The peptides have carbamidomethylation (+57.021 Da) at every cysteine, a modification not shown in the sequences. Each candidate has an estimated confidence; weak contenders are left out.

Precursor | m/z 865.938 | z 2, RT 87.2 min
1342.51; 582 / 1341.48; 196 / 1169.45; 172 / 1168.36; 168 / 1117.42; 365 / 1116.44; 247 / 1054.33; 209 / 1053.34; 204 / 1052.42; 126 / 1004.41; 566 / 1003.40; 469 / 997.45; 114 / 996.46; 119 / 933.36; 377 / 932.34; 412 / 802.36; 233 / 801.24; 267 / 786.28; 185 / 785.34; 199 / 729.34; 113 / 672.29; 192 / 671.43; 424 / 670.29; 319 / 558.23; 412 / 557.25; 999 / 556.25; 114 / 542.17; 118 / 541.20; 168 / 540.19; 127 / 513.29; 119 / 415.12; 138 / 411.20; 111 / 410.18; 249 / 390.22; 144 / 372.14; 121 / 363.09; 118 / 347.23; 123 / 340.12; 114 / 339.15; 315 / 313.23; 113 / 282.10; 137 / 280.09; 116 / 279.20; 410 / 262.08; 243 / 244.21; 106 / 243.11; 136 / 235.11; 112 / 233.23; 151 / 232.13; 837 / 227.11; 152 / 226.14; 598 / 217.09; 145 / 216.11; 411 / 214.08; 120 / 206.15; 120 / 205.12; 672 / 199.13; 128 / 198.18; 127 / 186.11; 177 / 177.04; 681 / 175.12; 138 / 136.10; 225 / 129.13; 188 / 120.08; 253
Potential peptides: {"GFGQPQLAMMLPLDGR": "99%"}
Formula: C76H123N21O21S2
Monoisotopic mass: 1729.8644 Da
Explained intensity: 44%
Bonds covered: 12 of 15
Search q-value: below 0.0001
Observed mass: 1729.861 Da
Fragment matches: y5+ = 557.25; y2+ = 232.13; a2+ = 177.04; b2+ = 205.12; y9+ = 1003.40; y12++ = 671.43; y5+ isotope = 558.23; y8+ = 932.34; y6+ = 670.29; y7+ = 801.24; immonium F = 120.08; y10+ = 1116.44; b3+ = 262.08; y12+ = 1341.48; b4+ = 390.22; y1+ = 175.12; y5-NH3+ = 540.19; y3+ = 347.23; b4-H2O+ = 372.14; y2-H2O+ = 214.08

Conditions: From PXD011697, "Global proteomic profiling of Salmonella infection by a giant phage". Taxon: Salmonella phage SPN3US. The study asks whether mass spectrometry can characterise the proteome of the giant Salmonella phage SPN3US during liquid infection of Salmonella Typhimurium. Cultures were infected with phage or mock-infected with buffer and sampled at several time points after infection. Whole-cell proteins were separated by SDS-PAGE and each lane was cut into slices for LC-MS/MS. Recorded for this sample: material: cells; medium: M9CA medium with glucose. Cleavage enzyme: trypsin. Source instrument: Orbitrap Fusion Lumos. The fragment scans are low resolution (about ±0.5 m/z).